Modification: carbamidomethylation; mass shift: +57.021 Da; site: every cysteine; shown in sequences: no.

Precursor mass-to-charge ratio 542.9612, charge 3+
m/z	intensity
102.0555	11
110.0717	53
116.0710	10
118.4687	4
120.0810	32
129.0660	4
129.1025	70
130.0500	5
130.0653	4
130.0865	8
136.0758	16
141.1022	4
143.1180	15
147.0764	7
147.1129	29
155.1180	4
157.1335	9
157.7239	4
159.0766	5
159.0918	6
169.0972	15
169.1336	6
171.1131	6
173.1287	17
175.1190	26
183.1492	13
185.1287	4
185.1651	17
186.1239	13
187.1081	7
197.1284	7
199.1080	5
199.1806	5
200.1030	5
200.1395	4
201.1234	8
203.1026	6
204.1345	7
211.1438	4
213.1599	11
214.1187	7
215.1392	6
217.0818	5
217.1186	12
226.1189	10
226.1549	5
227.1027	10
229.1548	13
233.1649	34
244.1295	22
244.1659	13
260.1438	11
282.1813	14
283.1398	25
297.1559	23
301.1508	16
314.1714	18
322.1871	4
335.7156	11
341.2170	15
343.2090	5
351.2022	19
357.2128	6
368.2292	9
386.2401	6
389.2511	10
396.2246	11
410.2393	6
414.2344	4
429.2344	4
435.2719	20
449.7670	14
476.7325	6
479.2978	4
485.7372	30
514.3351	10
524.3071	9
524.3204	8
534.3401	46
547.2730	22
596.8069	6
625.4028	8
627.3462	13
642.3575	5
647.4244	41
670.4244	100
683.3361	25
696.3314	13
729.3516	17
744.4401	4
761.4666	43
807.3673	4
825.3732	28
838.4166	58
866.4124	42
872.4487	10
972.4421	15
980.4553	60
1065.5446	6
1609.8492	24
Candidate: KREDAEHNLVLFR (prob. 99%)
PTMs: none
Elemental formula: C71H115N23O21
Calculated mass: 1625.8638 Da
Error: -1.2 ppm
Intensity explained: 33%
Bond coverage: 7 of 12
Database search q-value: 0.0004
Source protein: Peripherin (Prph, P15331)
Taxon: Mus musculus
Observed mass: 1625.862 Da
Order not fixed by the main ion series: K1-E6
Fragment assignments:
* 980.4553 = b8
* 838.4166 = a7
* 110.0717 = H immonium
* 534.3401 = y4
* 761.4666 = y6
* 866.4124 = b7
* 647.4244 = y5
* 120.0810 = F immonium
* 175.1190 = y1
* 547.2730 = b9++
* 435.2719 = y3
* 729.3516 = b6
* 449.7670 = y7++
* 102.0555 = E immonium
* 596.8069 = b10++
* 322.1871 = y2
* 744.4401 = y6-NH3

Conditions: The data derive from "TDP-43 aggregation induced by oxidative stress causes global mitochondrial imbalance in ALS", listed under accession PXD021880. Taxonomy: Mus musculus. The digestion used trypsin. Instrument for these spectra: Q Exactive HF. Fragments with a clear isotope pattern were recalculated as singly charged ions.